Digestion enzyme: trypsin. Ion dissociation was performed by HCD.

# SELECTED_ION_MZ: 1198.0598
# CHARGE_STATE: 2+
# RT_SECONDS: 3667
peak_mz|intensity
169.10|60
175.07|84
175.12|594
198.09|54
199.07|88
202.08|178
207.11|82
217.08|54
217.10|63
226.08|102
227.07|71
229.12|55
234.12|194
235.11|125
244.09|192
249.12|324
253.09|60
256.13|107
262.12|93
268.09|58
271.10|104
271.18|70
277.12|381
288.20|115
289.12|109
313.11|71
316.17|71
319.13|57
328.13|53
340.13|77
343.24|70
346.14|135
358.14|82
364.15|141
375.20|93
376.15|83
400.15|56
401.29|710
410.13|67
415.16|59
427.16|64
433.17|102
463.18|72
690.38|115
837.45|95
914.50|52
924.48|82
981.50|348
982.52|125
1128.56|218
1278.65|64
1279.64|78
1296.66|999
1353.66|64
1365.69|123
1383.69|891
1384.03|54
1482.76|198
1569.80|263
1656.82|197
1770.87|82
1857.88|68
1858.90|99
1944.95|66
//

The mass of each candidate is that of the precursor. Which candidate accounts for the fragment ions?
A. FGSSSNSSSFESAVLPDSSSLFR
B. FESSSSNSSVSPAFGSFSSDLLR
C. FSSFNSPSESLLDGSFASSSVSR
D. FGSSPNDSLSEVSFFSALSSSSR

The peptide is FESSSSNSSVSPAFGSFSSDLLR (B). The b and y ions that match come to 2 for A, 18 for B, 2 for C and 1 for D.

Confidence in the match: 99%
What each peak is: 169.10 = internal-PA, 175.07 = internal-SS, 175.12 = y1, 199.07 = internal-ES-H2O, 202.08 = internal-SN, 207.11 = internal-SF-CO, 217.08 = internal-ES, 217.10 = internal-SF-H2O, 229.12 = internal-DL, 235.11 = internal-SF, 249.12 = a2, 256.13 = internal-SPA, 271.10 = internal-SSN-H2O, 271.18 = y2-NH3, 277.12 = b2, 288.20 = y2, 289.12 = internal-SSN, 316.17 = internal-PAF, 346.14 = b3-H2O, 364.15 = b3, 376.15 = internal-SSSN, 401.29 = y3, 433.17 = b4-H2O, 690.38 = y6, 837.45 = y7, 924.48 = y8, 981.50 = y9, 1128.56 = y10, 1278.65 = y12-H2O, 1279.64 = y12-NH3, 1296.66 = y12, 1365.69 = y13-H2O, 1383.69 = y13, 1482.76 = y14, 1569.80 = y15, 1656.82 = y16, 1770.87 = y17, 1857.88 = y18, 1858.90 = y18+i, 1944.95 = y19